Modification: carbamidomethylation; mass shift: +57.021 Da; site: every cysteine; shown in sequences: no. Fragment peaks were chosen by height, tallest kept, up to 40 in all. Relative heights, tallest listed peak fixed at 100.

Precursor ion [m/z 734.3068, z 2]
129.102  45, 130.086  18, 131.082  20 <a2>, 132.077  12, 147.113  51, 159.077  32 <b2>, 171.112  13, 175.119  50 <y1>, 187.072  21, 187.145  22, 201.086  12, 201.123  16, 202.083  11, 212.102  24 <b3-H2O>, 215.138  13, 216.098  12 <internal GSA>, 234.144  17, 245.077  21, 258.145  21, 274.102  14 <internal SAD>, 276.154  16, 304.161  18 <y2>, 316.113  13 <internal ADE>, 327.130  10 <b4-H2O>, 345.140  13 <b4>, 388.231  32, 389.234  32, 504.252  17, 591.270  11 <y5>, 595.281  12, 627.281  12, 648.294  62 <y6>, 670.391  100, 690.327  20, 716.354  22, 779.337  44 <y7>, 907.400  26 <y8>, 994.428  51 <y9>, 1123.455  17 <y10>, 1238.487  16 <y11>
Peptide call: ASADESQMGSAEER
ID confidence: almost certain
Modifications: none
Theoretical neutral mass: 1466.5944 Da
Error: +3.2 ppm
Intensity explained: 44%
Protein match: Uncharacterized protein (C53D6.10, Q6BEU2)
Residues: 110-123
Observed mass: 1466.599 Da

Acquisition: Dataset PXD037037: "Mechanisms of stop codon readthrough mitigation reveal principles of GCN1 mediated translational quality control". The study's record names Caenorhabditis elegans and Homo sapiens. Digestion: trypsin. MS/MS on Q Exactive HF, fragmentation by HCD.